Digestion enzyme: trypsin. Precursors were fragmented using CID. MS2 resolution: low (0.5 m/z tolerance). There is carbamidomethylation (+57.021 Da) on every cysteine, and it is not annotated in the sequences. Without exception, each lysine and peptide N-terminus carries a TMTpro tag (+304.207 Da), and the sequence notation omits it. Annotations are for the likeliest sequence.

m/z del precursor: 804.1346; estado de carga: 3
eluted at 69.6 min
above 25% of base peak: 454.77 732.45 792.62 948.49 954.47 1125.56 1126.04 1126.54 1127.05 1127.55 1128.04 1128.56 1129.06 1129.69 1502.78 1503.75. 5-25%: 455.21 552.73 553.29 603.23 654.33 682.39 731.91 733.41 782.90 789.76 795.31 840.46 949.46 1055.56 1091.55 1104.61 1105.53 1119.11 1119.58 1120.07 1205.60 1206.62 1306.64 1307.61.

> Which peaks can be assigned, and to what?
y6 at 732.45; y8 at 948.49; y11 at 1205.60; y12 at 1306.64; y14 at 1502.78; b3++ at 454.77; b8++ at 682.39; b9++ at 731.91; b11++ at 840.46; b16++ at 1119.11; y10++ or b5++ at 552.73; y11++ or b6++ at 603.23; y12++ or b7++ at 654.33; y10 or b5 at 1104.61; y6 13C at 733.41; y8 13C at 949.46; y12 13C at 1307.61

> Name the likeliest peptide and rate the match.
{"NGKPVTTGVSETVFLPR": "99%"}

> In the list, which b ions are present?
b3, b8, b9, b11 and b16.